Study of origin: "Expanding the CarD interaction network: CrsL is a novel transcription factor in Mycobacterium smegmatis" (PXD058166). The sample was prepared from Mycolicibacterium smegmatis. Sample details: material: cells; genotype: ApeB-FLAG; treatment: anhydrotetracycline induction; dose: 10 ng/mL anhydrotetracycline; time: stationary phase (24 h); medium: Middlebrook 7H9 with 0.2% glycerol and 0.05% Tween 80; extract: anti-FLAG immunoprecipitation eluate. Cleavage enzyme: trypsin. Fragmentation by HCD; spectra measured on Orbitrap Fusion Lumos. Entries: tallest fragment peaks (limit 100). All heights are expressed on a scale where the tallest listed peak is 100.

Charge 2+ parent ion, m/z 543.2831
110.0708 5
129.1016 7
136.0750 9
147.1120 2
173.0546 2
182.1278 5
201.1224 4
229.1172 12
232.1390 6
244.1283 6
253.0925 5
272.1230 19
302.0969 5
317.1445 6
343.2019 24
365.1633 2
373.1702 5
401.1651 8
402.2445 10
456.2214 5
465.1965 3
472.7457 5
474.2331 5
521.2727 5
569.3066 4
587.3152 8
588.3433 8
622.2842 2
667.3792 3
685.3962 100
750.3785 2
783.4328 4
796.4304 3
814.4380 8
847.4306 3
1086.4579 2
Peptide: GDVEPSVAVGR
Posterior probability: 0.99
Alternatives: none
Modified residues: none
Monoisotopic mass: 1084.5513 Da
Backbone bonds with an ion: 6 of 10
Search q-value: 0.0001
Residues whose order the peaks leave open: G1-D2, S6-V7, A8-V9, G10-R11
Labelled peaks: b(2)+ (173.0546), int(VE-CO) (201.1224), int(VE) (229.1172), y(2)+ (232.1390), a(3)+ (244.1283), b(3)+ (272.1230), y(7)++ (343.2019), a(4)+ (373.1702), b(4)+ (401.1651), y(4)+ (402.2445), y(6)+ (588.3433), y(7)-H2O+ (667.3792), y(7)+ (685.3962), y(8)-H2O+ (796.4304), y(8)+ (814.4380)